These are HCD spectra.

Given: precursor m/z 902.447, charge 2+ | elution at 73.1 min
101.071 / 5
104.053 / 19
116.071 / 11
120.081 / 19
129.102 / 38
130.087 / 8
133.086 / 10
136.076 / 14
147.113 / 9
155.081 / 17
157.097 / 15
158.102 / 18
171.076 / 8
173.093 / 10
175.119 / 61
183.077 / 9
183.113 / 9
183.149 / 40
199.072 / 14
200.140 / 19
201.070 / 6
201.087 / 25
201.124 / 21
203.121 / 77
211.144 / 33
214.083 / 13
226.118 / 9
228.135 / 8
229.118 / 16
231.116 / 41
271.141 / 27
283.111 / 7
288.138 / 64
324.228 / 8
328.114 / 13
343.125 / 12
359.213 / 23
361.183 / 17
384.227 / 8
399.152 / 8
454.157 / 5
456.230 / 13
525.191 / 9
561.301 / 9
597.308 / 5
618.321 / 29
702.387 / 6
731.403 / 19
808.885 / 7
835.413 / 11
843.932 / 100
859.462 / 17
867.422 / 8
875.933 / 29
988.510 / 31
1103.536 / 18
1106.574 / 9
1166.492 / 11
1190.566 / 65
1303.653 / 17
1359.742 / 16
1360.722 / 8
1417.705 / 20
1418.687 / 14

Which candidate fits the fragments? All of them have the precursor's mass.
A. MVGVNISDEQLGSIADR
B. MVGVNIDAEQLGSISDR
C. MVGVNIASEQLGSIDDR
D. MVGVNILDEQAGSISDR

A. b and y ions with a match: 13 for A, 6 for B, 6 for C and 6 for D.

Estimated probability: 99%
What each peak is: 101.071 -> imm(Q); 104.053 -> imm(M); 129.102 -> int(VG-CO); 157.097 -> int(VG); 175.119 -> y1; 183.113 -> int(IS-H2O); 200.140 -> int(NI-CO); 201.124 -> int(IS); 203.121 -> a2; 228.135 -> int(NI); 231.116 -> b2; 271.141 -> int(GVN); 288.138 -> b3; 361.183 -> y3; 384.227 -> int(GVNI); 561.301 -> y5; 597.308 -> b6-NH3; 618.321 -> y6; 731.403 -> y7; 859.462 -> y8; 988.510 -> y9; 1103.536 -> y10; 1190.566 -> y11; 1303.653 -> y12; 1417.705 -> y13